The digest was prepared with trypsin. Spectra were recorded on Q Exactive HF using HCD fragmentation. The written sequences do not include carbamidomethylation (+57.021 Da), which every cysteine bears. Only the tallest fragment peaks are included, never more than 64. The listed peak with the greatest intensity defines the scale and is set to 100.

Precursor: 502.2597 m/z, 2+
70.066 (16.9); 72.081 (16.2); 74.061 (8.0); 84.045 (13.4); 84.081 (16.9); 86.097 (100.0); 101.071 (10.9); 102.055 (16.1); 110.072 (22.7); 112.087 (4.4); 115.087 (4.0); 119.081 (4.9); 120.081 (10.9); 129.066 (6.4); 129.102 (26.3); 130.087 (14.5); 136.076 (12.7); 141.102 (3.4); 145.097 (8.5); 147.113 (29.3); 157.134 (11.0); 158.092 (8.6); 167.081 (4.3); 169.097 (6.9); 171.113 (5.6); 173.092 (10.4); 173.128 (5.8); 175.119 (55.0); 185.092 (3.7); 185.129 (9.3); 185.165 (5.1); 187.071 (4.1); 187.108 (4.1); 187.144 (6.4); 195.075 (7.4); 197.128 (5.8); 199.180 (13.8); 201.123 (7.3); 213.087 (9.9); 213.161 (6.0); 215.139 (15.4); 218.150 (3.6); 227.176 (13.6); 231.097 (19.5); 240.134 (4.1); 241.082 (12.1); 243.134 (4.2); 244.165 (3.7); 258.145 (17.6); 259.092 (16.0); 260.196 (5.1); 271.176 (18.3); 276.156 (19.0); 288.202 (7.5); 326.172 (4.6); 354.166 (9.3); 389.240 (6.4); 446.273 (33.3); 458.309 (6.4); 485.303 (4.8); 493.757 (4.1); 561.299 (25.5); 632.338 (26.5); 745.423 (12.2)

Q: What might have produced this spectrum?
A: EELADGTIR
How sure: 99%
Runners-up: none in contention

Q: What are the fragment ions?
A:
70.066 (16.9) ?; 72.081 (16.2) ?; 74.061 (8.0) imm(T); 84.045 (13.4) imm(E-H2O); 84.081 (16.9) ?; 86.097 (100.0) imm(L/I); 101.071 (10.9) ?; 102.055 (16.1) a1; 110.072 (22.7) ?; 112.087 (4.4) imm(R-NH3); 115.087 (4.0) ?; 119.081 (4.9) ?; 120.081 (10.9) ?; 129.066 (6.4) ?; 129.102 (26.3) ?; 130.087 (14.5) ?; 136.076 (12.7) ?; 141.102 (3.4) ?; 145.097 (8.5) ?; 147.113 (29.3) ?; 157.134 (11.0) internal LA-CO; 158.092 (8.6) y1-NH3; 167.081 (4.3) ?; 169.097 (6.9) ?; 171.113 (5.6) ?; 173.092 (10.4) ?; 173.128 (5.8) ?; 175.119 (55.0) y1; 185.092 (3.7) ?; 185.129 (9.3) internal LA; 185.165 (5.1) ?; 187.071 (4.1) internal AD; 187.108 (4.1) ?; 187.144 (6.4) internal TI-CO; 195.075 (7.4) ?; 197.128 (5.8) internal TI-H2O; 199.180 (13.8) ?; 201.123 (7.3) ?; 213.087 (9.9) ?; 213.161 (6.0) ?; 215.139 (15.4) internal TI; 218.150 (3.6) ?; 227.176 (13.6) ?; 231.097 (19.5) a2; 240.134 (4.1) ?; 241.082 (12.1) b2-H2O; 243.134 (4.2) internal EL; 244.165 (3.7) ?; 258.145 (17.6) ?; 259.092 (16.0) b2; 260.196 (5.1) ?; 271.176 (18.3) y2-NH3; 276.156 (19.0) ?; 288.202 (7.5) y2; 326.172 (4.6) ?; 354.166 (9.3) b3-H2O; 389.240 (6.4) ?; 446.273 (33.3) y4; 458.309 (6.4) ?; 485.303 (4.8) ?; 493.757 (4.1) ?; 561.299 (25.5) y5; 632.338 (26.5) y6; 745.423 (12.2) y7

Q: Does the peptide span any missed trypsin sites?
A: Count: 0.